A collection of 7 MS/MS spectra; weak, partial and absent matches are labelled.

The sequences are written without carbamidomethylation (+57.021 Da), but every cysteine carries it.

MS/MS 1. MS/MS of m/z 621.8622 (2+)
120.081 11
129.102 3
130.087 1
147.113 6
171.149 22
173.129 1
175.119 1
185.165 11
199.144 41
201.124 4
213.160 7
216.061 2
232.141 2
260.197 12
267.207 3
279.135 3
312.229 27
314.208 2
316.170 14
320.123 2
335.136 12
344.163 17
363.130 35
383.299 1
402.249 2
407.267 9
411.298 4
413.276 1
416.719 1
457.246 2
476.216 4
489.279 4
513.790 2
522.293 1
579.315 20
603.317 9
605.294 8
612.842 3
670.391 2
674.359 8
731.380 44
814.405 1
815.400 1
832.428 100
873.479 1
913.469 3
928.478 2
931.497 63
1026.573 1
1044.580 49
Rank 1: VVIVTGANSGIGR (prob. 0.99)
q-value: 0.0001
Measured neutral mass: 1241.710 Da
What each peak is: a2 (171.149) | int VT-CO (173.129) | y1 (175.119) | int VI-CO (185.165) | b2 (199.144) | int VT (201.124) | int VI (213.160) | y2 (232.141) | b3 (312.229) | int IVT (314.208) | a4 (383.299) | y4 (402.249) | b4 (411.298) | int VIVT (413.276) | y9++ (416.719) | y10-H2O++ (457.246) | y5 (489.279) | y11-H2O++ (513.790) | y6 (603.317) | y7 (674.359) | y8 (731.380) | y9-NH3 (815.400) | y9 (832.428) | y10 (931.497) | y11-H2O (1026.573) | y11 (1044.580)

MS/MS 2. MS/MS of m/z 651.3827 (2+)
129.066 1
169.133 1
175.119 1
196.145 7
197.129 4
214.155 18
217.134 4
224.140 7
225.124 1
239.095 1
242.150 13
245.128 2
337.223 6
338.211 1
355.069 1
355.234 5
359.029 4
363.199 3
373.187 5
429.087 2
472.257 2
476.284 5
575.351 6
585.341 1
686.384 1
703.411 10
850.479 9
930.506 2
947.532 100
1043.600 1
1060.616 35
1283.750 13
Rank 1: QILPFQVLSTR (prob. 0.99)
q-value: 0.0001
Measured neutral mass: 1300.751 Da
What each peak is: y1 (175.119) | a2 (214.155) | int PF-CO (217.134) | b2-H2O (224.140) | b2-NH3 (225.124) | b2 (242.150) | int PF (245.128) | b3-H2O (337.223) | b3-NH3 (338.211) | b3 (355.234) | y3 (363.199) | int PFQ (373.187) | int PFQV (472.257) | y4 (476.284) | y5 (575.351) | int PFQVL (585.341) | y6-NH3 (686.384) | y6 (703.411) | y7 (850.479) | y8-NH3 (930.506) | y8 (947.532) | y9 (1060.616)

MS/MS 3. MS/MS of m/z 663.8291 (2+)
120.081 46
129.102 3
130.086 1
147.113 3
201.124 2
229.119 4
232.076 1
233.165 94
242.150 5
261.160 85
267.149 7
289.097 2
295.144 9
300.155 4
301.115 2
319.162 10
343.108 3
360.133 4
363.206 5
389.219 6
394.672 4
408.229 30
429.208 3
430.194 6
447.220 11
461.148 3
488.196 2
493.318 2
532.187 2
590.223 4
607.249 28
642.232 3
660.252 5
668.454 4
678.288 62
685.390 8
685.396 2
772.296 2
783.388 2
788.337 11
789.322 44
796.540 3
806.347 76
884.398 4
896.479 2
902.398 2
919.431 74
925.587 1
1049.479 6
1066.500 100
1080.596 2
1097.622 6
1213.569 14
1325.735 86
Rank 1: LFFIQACQGDK (prob. 0.99)
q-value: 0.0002
Measured neutral mass: 1325.644 Da
What each peak is: imm. F (120.081) | y1-H2O (129.102) | y1-NH3 (130.086) | y1 (147.113) | int AC (232.076) | a2 (233.165) | int IQ (242.150) | b2 (261.160) | int FF-CO (267.149) | int CQ (289.097) | int FF (295.144) | int QGD (301.115) | y3 (319.162) | int QAC (360.133) | int FIQ (389.219) | y7-H2O++ (394.672) | b3 (408.229) | y4-H2O (429.208) | y4-NH3 (430.194) | y4 (447.220) | int CQGD (461.148) | int QACQ (488.196) | y5-NH3 (590.223) | y5 (607.249) | y6 (678.288) | y7-H2O (788.337) | y7-NH3 (789.322) | y7 (806.347) | y8-NH3 (902.398) | y8 (919.431) | y9-NH3 (1049.479) | y9 (1066.500) | y10 (1213.569)

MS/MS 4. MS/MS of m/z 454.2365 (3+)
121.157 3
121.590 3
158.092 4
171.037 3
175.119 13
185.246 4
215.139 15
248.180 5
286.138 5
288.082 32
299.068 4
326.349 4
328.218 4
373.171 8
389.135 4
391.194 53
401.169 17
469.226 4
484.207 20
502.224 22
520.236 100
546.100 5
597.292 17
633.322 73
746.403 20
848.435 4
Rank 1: DGDILTLLESER (prob. 0.99)
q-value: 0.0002
Measured neutral mass: 1359.688 Da
What each peak is: y1-NH3 (158.092) | y1 (175.119) | int LT (215.139) | int GDI (286.138) | b3 (288.082) | a4 (373.171) | y3 (391.194) | b4 (401.169) | y4-H2O (502.224) | y4 (520.236) | b6-H2O (597.292) | y5 (633.322) | y6 (746.403)

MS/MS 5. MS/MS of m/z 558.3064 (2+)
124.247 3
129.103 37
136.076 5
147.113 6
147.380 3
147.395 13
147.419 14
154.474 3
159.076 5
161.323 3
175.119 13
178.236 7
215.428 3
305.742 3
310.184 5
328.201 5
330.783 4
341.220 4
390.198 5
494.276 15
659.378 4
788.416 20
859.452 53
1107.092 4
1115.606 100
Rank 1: GAKAEEILER (prob. 0.95)
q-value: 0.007
Measured neutral mass: 1114.598 Da
What each peak is: y1 (175.119) | b4-H2O (310.184) | b4 (328.201) | y8++ (494.276) | y5 (659.378) | y6 (788.416) | y7 (859.452) | p (1115.606)

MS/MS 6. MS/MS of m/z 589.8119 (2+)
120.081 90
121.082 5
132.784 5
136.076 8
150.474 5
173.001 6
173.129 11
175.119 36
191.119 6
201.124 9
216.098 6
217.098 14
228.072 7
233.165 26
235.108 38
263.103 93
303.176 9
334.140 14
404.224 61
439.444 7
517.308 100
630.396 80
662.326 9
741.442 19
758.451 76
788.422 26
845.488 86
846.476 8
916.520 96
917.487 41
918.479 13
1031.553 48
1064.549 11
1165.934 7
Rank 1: YQELQITAGR (prob. 0.75); alternatively something unlisted (prob. 0.25)
Measured neutral mass: 1177.609 Da
What each peak is: imm. Y (136.076) | y1 (175.119) | y3 (303.176) | y4 (404.224) | y5 (517.308) | y7 (758.451)

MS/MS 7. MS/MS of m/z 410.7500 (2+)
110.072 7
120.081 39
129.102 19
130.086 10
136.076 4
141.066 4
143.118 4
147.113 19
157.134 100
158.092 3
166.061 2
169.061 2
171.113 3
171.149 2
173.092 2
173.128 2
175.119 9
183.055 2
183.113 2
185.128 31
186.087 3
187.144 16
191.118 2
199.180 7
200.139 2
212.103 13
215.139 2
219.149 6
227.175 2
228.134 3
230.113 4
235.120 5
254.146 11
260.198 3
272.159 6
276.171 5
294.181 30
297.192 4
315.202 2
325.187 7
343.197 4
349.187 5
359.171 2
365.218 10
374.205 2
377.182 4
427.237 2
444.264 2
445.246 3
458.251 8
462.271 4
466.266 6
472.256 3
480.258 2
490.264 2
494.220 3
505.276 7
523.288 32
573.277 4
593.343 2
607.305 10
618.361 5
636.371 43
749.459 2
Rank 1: ALLGTAFK (prob. 0.99)
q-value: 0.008
Measured neutral mass: 819.485 Da
What each peak is: imm. F (120.081) | y1-H2O (129.102) | y1-NH3 (130.086) | int LG-CO (143.118) | y1 (147.113) | a2 (157.134) | int LG (171.113) | int TA (173.092) | b2 (185.128) | int LL-CO (199.180) | int GTA-H2O (212.103) | int LL (227.175) | int GTA (230.113) | int LGT (272.159) | y2-H2O (276.171) | y2 (294.181) | int LGTA (343.197) | y3 (365.218) | int GTAF (377.182) | y4 (466.266) | y5-H2O (505.276) | y5 (523.288) | y6-H2O (618.361) | y6 (636.371) | y7 (749.459)

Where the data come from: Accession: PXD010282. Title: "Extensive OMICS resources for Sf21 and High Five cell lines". Organisms in this study: Spodoptera frugiperda and Trichoplusia ni. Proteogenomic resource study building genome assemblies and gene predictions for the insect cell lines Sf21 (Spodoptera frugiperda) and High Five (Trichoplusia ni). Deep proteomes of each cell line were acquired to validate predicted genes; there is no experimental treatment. Proteolysis was carried out with trypsin. These are deconvoluted peaks, so an ion of higher charge, the precursor included, can appear at its 1+ m/z.